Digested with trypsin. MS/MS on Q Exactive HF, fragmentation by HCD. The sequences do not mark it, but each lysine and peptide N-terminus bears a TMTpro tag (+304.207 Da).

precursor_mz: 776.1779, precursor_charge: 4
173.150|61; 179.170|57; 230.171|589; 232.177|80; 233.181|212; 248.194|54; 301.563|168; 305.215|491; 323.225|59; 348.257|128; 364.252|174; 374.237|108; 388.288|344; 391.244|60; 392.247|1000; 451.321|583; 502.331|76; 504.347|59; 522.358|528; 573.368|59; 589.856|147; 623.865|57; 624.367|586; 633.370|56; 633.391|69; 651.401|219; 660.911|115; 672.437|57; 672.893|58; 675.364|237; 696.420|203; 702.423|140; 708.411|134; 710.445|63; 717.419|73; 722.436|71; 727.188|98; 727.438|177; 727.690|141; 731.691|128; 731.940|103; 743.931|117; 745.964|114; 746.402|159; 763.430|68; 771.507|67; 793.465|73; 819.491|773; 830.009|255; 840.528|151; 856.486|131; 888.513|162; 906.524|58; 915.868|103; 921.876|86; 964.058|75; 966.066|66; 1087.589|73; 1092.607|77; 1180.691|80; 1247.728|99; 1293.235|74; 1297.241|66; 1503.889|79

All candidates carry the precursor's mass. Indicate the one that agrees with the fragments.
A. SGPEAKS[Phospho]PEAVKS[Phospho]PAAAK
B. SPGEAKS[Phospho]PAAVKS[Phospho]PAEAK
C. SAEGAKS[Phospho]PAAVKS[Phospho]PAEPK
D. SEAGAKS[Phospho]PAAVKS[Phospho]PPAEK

Candidate B, SPGEAKS[Phospho]PAAVKS[Phospho]PAEAK. b and y ions with a match: 7 for A, 9 for B, 2 for C and 3 for D.

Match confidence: 99%
Peak identities: 451.32 is y1, 522.36 is y2, 651.40 is y3, 722.44 is y4, 819.49 is y5, 392.25 is b1, 675.36 is b4, 746.40 is b5, 589.86 is b6²⁺, 504.35 is y2-H2O, 633.39 is y3-H2O, 888.51 is y6-H3PO4, 660.91 is y7-H3PO4²⁺, 710.45 is y8-H3PO4²⁺, 745.96 is y9-H3PO4²⁺, 830.01 is y11-H3PO4²⁺, 1247.73 is b7-H3PO4, 624.37 is b7-H3PO4²⁺, 672.89 is b8-H3PO4²⁺, 708.41 is b9-H3PO4²⁺, 743.93 is b10-H3PO4²⁺, 793.47 is b11-H3PO4²⁺, 364.25 is a1, 771.51 is int(PAAVK), 305.22 is intact tag